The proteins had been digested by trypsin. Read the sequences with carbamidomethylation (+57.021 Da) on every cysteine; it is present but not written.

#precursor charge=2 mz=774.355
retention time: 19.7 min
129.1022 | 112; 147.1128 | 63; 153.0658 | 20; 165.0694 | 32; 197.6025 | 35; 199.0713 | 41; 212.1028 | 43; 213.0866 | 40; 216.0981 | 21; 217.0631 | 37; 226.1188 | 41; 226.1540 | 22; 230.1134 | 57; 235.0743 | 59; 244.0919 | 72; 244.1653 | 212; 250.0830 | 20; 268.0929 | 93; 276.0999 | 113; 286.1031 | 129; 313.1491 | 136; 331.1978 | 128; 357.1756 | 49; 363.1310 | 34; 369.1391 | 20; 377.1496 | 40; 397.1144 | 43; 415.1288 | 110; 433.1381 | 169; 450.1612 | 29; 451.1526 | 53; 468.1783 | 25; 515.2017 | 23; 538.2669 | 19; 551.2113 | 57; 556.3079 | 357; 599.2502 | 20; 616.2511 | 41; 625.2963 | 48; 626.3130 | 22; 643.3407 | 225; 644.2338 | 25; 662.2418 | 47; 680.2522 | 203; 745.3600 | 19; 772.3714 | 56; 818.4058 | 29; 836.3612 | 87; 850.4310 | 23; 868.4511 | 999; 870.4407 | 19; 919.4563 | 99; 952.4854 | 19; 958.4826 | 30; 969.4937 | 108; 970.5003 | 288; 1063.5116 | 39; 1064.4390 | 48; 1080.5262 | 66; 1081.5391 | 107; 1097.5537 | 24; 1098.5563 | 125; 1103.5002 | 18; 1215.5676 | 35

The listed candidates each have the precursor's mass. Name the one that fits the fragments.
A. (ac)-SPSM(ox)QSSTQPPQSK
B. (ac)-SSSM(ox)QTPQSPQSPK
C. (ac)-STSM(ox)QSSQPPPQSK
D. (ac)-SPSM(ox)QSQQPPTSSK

Chosen: B ((ac)-SSSM(ox)QTPQSPQSPK). Series b and y, matched ions: 2 for A, 10 for B, 4 for C and 1 for D.

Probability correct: 0.99
Peak labels: y8 868.45; y5 556.31; y6 643.34; y2 244.17; b6 680.25; b4-H2O 433.14; int(PQS) 313.15; b3-H2O 286.10; y3 331.20; int(M(ox)Q) 276.10; y1-H2O 129.10; y9 969.49; y10-NH3 1080.53; y1 147.11; int(SM(ox)) 235.07; int(QT) 230.11; b4 451.15; int(PQSPQS) 625.30; b6-H2O 662.24; int(QT-H2O) 212.10; int(PQ) 226.12; b2-H2O 199.07; int(M(ox)QT) 377.15; int(SM(ox)-H2O) 217.06; int(SM(ox)Q) 363.13; int(SSM(ox)Q) 450.16; y10 1097.55; y8-H2O 850.43; y6-NH3 626.31; y2-H2O 226.15; int(QS) 216.10